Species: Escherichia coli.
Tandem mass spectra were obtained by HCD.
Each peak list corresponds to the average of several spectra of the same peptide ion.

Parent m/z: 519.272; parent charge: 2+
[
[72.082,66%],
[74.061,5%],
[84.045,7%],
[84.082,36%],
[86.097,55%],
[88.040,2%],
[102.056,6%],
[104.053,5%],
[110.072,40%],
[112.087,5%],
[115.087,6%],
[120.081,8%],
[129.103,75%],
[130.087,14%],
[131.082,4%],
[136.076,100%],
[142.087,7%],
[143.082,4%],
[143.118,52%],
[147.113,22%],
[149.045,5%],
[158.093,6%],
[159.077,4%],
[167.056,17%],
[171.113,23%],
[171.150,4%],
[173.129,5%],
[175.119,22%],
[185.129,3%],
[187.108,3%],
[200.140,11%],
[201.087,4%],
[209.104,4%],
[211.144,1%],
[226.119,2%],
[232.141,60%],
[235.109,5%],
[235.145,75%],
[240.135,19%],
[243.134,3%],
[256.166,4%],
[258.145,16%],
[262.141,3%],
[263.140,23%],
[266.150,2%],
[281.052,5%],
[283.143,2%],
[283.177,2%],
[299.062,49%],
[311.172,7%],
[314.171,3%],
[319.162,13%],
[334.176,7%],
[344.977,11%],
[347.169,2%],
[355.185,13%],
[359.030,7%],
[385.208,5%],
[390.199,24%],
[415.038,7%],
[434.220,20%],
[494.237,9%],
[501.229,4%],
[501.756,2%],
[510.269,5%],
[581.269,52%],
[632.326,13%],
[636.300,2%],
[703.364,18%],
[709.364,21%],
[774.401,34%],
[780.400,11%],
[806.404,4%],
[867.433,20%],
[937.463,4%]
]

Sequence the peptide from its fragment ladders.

In neutral form, the 2+ precursor at m/z 519.272 has a mass of 1036.529 Da.

y series read C-terminus first; origin at water plus a proton (19.018):
y1 175.119: +156.101 = R
y2 232.141: +57.022 = G
y3 347.169: +115.028 = D
y4 494.237: +147.068 = F
y5 581.269: +87.032 = S
y6 709.364: +128.095 = K
y7 780.400: +71.036 = A
y8 867.433: +87.033 = S
What is left from the last y ion to MH+: 170.10 = a gap that could be A + V, or G + L/I

Start at 1.007 (a proton) and follow the b series from the N-terminus:
b2 171.113: +170.106 = a gap that could be A + V, or G + L/I
b3 258.145: +87.032 = S
b 806.404: +548.259 = a gap, left open
Gap between the last b ion and the whole peptide (MH+, less water): 213.12 = a gap that could be G + R, or N + V

Together the steps give [170.106]SAKSFDGR, with each open stretch written as its mass.

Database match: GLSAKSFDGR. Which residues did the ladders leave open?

170.106 = GL (calculated 170.106)
The peptide's calculated mass is 1036.530 Da.

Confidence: 99%
Ions assigned: 84.082 immonium K-NH3, 86.097 immonium L/I, 88.040 immonium D, 112.087 immonium R-NH3, 120.081 immonium F, 143.118 a2, 158.093 y1-NH3, 171.113 b2, 175.119 y1, 232.141 y2, 240.135 b3-H2O, 258.145 b3, 311.172 b4-H2O, 347.169 y3, 355.185 y6(2+), 434.220 y8(2+), 494.237 y4, 510.269 p-H2O(2+), 581.269 y5, 709.364 y6, 780.400 y7, 806.404 b8, 867.433 y8